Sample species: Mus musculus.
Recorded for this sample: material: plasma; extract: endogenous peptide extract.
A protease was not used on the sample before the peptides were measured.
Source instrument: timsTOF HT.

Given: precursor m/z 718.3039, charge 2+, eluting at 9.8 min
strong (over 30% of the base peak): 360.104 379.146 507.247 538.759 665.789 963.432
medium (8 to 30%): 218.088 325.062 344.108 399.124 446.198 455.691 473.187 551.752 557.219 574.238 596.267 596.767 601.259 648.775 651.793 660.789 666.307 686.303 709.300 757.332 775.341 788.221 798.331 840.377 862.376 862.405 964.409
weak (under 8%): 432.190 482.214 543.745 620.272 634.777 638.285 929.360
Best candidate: DEDLTSHMKSGES 99%
PTMs: none
Elemental formula: C56H90N16O26S
Theoretical neutral mass: 1434.5933 Da
Bond coverage: 11 of 12
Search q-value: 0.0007
Annotation:
360.104,b3
379.146,y4
473.187,b4
482.214,y9 2+
507.247,y5
538.759,y10 2+
574.238,b5
596.267,y11 2+
596.767,y11 2+ M+1
601.259,b11 2+
620.272,y6-H2O
638.285,y6
651.793,y12-H2O 2+
660.789,y12 2+
665.789,b12 2+
709.300,parent-H2O 2+
757.332,y7-H2O
775.341,y7
798.331,b7
862.376,y8
929.360,b8
963.432,y9